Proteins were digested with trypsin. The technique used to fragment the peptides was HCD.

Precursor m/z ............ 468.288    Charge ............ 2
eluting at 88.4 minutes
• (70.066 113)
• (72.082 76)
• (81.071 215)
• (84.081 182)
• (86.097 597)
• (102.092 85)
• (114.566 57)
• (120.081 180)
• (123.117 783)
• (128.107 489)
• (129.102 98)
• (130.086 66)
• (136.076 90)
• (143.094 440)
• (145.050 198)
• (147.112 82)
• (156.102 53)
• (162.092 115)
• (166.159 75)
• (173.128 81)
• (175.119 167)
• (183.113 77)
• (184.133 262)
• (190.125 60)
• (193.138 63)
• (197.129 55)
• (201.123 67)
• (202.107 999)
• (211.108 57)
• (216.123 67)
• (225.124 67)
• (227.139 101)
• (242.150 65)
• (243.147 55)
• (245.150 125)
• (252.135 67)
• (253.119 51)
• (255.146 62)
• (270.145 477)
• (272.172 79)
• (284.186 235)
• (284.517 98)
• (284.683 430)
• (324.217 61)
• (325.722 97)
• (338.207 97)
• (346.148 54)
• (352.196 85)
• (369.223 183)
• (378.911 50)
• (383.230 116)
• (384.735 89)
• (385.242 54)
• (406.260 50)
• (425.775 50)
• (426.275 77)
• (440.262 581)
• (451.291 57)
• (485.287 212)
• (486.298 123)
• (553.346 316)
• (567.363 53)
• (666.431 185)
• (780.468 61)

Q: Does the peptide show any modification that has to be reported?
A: Yes, this peptide has acetylation on the N-terminus.

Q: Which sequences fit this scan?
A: (ac)-INLIAPPR
Reliability: 85%

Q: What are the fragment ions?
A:
- 86.097: L/I immonium
- 440.262: y(4)
- 128.107: a(1)
- 270.145: b(2)
- 553.346: y(5)
- 666.431: y(6)
- 369.223: y(3)
- 175.119: y(1)
- 383.230: b(3)
- 70.066: P immonium
- 352.196: y(3)-NH3
- 272.172: y(2)
- 252.135: b(2)-H2O
- 242.150: a(2)
- 255.146: y(2)-NH3
- 780.468: y(7)
- 156.102: b(1)
- 253.119: b(2)-NH3